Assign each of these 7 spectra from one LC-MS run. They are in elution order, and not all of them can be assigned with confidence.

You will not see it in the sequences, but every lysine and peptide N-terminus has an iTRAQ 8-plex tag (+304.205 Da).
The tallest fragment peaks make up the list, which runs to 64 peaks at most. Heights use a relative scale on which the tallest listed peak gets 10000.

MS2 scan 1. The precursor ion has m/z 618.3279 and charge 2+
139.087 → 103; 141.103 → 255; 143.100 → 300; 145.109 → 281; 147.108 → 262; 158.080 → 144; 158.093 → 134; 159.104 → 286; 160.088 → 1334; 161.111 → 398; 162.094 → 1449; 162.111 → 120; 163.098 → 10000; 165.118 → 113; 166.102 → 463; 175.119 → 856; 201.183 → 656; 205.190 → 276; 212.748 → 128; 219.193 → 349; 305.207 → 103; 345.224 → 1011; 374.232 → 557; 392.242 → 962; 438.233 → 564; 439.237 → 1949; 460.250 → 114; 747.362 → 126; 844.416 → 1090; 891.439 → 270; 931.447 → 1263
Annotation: y1 at 175.12; y3 at 345.22; y4 at 460.25; y7 at 747.36; y8 at 844.42; b1 at 392.24; b6 at 891.44; y1-NH3 at 158.09
Putative peptide: SPSAEDVAR (99%)

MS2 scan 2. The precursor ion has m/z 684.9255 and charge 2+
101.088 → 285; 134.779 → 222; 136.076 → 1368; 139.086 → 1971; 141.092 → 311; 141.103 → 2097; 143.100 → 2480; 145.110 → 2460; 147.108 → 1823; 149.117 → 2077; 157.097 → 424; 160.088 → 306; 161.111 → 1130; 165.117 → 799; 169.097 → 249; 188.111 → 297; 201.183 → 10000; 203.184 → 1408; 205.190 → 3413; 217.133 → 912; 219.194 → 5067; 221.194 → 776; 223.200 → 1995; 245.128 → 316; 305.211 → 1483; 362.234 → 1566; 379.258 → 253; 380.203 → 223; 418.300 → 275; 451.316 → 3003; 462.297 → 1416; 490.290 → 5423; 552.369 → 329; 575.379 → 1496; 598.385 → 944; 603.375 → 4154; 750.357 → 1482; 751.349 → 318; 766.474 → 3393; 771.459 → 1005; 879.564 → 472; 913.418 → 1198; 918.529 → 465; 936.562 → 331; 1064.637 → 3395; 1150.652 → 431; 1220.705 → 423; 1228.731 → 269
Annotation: y1 at 451.32; y2 at 598.39; y4 at 766.47; y5 at 879.56; b1 at 362.23; b2 at 490.29; b3 at 603.38; b5 at 771.46; b6 at 918.53; a2 at 462.30; a3 at 575.38; cleaved tag at 305.21
Putative peptide: GQLPAFK (98%)

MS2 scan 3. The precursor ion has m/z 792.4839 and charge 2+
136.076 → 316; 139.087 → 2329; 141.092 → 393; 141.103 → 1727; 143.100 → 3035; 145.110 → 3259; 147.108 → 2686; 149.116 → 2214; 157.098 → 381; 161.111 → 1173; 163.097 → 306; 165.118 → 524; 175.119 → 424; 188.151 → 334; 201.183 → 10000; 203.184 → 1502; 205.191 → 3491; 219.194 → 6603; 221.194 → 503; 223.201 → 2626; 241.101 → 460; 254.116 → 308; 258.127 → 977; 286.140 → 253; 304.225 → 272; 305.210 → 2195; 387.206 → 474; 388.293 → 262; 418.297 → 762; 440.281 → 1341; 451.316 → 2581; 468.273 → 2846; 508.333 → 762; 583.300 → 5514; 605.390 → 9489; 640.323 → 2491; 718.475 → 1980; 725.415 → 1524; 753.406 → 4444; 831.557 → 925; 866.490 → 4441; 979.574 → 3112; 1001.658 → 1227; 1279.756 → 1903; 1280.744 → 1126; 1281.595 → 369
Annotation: y1 at 451.32; y2 at 508.33; y3 at 605.39; y4 at 718.48; y5 at 831.56; y7 at 1001.66; b1 at 468.27; b2 at 583.30; b3 at 640.32; b4 at 753.41; b5 at 866.49; b6 at 979.57; a1 at 440.28; a4 at 725.42; internal-DGI at 286.14; Imm-Y at 136.08; cleaved tag at 305.21
Putative peptide: YDGIILPGK (99%)

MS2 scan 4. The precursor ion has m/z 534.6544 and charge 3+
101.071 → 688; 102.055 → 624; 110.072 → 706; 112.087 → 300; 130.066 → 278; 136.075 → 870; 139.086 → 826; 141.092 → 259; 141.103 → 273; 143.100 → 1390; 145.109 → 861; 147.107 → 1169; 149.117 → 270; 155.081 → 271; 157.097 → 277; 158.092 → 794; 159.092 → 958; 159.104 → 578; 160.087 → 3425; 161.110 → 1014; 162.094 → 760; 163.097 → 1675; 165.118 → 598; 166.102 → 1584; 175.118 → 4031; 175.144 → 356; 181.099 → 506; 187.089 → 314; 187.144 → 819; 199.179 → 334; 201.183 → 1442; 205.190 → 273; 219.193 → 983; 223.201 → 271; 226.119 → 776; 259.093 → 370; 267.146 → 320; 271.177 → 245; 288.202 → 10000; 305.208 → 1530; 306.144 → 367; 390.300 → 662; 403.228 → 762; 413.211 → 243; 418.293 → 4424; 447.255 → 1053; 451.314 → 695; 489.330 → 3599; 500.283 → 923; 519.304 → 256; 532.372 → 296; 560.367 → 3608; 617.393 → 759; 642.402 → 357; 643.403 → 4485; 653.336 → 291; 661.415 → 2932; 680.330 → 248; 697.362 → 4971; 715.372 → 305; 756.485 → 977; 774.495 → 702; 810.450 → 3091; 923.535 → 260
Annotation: y1 at 175.12; y2 at 288.20; y3 at 403.23; y4 at 500.28; y6 at 715.37; b1 at 418.29; b2 at 489.33; b3 at 560.37; b4 at 661.42; b5 at 774.50; y1-NH3 at 158.09; y2-NH3 at 271.18; y6-H2O at 697.36; y7-H2O at 810.45; y8-H2O at 923.54; b4-H2O at 643.40; b5-H2O at 756.49; a1 at 390.30; a3 at 532.37; Imm-R-NH3 at 112.09; cleaved tag at 305.21
Putative peptide: IAATILNTPDLR (99%)

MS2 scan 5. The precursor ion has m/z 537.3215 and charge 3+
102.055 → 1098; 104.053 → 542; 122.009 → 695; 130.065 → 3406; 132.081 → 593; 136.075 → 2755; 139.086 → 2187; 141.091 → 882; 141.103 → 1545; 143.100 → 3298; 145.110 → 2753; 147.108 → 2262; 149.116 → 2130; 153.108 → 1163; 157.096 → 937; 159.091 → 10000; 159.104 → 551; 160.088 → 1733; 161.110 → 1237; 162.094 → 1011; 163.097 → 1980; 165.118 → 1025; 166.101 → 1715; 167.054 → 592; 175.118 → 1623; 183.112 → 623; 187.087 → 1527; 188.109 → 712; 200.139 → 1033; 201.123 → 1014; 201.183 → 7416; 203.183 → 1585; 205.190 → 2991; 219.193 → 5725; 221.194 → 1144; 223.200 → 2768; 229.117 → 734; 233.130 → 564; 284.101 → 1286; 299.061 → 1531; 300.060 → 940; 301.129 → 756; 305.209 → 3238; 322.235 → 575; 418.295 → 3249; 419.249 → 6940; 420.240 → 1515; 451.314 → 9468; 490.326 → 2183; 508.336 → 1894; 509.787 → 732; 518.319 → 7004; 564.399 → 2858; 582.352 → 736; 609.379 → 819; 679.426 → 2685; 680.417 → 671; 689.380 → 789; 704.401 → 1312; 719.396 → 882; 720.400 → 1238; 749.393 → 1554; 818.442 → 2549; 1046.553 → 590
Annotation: y1 at 451.31; y2 at 564.40; y3 at 679.43; b1 at 419.25; b2 at 518.32; b3 at 704.40; b4 at 818.44; b6 at 1046.55; a2 at 490.33; Imm-W at 159.09; cleaved tag at 305.21
Putative peptide: NVWNIDLK (99%)

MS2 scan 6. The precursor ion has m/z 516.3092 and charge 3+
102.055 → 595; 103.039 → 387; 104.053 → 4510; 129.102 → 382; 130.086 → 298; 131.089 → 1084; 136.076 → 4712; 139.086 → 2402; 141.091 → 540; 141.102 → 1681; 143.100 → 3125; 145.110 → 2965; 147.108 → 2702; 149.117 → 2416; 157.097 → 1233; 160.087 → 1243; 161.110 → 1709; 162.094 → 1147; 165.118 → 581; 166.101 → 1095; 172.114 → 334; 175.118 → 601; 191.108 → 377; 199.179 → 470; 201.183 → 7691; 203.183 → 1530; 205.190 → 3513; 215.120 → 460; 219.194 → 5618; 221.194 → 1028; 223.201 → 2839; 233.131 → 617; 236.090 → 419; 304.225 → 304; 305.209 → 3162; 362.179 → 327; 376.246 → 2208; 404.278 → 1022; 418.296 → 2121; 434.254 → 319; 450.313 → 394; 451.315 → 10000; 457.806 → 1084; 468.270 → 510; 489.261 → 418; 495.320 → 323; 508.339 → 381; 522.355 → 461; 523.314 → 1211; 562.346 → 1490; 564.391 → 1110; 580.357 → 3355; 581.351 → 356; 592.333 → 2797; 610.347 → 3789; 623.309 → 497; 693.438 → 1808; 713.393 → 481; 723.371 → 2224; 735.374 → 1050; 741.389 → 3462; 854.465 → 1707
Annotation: y1 at 451.32; y2 at 580.36; y3 at 693.44; b1 at 376.25; b2 at 523.31; b3 at 610.35; b4 at 741.39; b5 at 854.47; y2-H2O at 562.35; b3-H2O at 592.33; b4-H2O at 723.37; a2 at 495.32; a4 at 713.39; Imm-E at 102.06; Imm-M at 104.05; cleaved tag at 305.21
Putative peptide: AFSMIIEK (99%)

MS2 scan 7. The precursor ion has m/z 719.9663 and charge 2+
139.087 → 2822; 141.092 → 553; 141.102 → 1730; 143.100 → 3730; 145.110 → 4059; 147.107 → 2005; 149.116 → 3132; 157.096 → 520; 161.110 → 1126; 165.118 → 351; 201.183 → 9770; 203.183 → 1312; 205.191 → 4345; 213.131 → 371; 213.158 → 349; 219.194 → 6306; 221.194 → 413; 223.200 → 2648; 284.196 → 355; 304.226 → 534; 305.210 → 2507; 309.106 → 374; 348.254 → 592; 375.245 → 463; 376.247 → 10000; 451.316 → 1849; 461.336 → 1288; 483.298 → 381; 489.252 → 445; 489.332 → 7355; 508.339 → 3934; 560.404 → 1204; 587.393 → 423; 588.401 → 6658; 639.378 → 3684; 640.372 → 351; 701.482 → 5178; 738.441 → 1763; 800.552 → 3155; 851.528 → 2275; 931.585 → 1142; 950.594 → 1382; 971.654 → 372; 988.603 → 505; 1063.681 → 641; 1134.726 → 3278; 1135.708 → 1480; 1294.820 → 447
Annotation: y1 at 451.32; y2 at 508.34; y3 at 639.38; y4 at 738.44; y5 at 851.53; y7 at 1063.68; b1 at 376.25; b3 at 588.40; b4 at 701.48; b5 at 800.55; b6 at 931.59; b7 at 988.60; a1 at 348.25; a3 at 560.40; cleaved tag at 305.21
Putative peptide: AVLLVMGK (55%); or VALLVMGK (20%); or something else (25%)

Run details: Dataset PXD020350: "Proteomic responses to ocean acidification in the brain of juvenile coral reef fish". Sample: Acanthochromis polyacanthus. The sample: material: whole brain; time: juvenile, 5 weeks old; extract: protein, tryptic peptides, SCX fractionated; mixed channels: control and elevated CO2 (short-term, long-term, inter-generational) for sensitive and tolerant parental phenotypes. The proteins had been digested by trypsin. The instrument used was Q Exactive HF.